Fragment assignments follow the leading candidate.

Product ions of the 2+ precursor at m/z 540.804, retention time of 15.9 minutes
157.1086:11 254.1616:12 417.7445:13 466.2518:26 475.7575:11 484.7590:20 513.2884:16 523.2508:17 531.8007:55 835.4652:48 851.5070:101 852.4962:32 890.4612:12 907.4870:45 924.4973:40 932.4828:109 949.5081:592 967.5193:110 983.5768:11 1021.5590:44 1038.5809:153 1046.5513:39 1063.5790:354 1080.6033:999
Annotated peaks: 924.4973: y8 | 254.1616: b2 +RP | 417.7445: b7 2+ | 949.5081: b8 +D | 907.4870: y8-NH3 | 932.4828: b8-NH3 | 466.2518: b8-H2O 2+ | 531.8007: prec-H2O 2+ | 1080.6033: prec
Shortlist:
* RPRRPNGDI: almost certain, 99%
Mods: none
Backbone bonds with an ion: 4 of 8
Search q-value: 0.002
Protein match: Integrin beta-4 (ITGB4, P16144)
Position in protein: 1663-1671
Species: Homo sapiens
Observed mass: 1079.593 Da
Stretches of unproven order: R3-G7

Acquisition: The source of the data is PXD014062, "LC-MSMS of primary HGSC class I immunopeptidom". Species sampled: Homo sapiens. Survey of the MHC class I immunopeptidome of primary high-grade serous ovarian cancer tumors to find tumor-specific antigens, including those from non-exonic and aberrantly expressed sequences. Each tumor was analysed separately, with some tumors injected twice; there are no treatment or control groups. Sample details: material: ovarian tumor tissue; clinical group: high-grade serous ovarian carcinoma; extract: MHC class I immunoprecipitated peptides (W6/32). Enzyme: none (no digestion step). The experiment used Q Exactive HF as its mass spectrometer.